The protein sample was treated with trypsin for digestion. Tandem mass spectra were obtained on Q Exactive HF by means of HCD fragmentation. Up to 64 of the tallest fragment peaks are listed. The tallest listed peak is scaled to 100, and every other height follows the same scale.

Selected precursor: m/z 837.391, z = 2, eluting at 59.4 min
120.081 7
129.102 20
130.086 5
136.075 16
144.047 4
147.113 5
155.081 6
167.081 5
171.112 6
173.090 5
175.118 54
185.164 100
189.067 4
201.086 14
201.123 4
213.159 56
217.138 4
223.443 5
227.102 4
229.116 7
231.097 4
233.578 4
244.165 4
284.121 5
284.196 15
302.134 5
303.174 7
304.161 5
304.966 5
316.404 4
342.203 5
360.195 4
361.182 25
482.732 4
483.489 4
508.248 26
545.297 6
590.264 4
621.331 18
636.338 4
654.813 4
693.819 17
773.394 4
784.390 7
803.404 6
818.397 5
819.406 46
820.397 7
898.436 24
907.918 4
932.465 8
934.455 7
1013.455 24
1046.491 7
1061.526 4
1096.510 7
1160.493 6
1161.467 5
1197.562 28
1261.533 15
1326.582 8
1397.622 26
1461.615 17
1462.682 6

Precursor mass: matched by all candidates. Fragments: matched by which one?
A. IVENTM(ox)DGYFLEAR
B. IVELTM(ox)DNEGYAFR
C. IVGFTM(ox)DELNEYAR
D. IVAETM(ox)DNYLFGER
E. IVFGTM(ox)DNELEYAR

D; IVAETM(ox)DNYLFGER.

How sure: almost certain, 99%
Peak identities:
- 175.12: y1
- 304.16: y2
- 361.18: y3
- 508.25: y4
- 621.33: y5
- 784.39: y6
- 898.44: y7
- 1013.46: y8
- 1160.49: y9
- 1261.53: y10
- 1461.62: y12
- 213.16: b2
- 284.20: b3
- 1326.58: y11-CH4SO
- 1397.62: y12-CH4SO
- 185.16: a2
- 171.11: internal VA
- 173.09: internal AE-CO
- 201.09: internal AE
- 231.10: internal ET
- 284.12: internal AET-H2O
- 302.13: internal AET
- 120.08: Imm-F
- 136.08: Imm-Y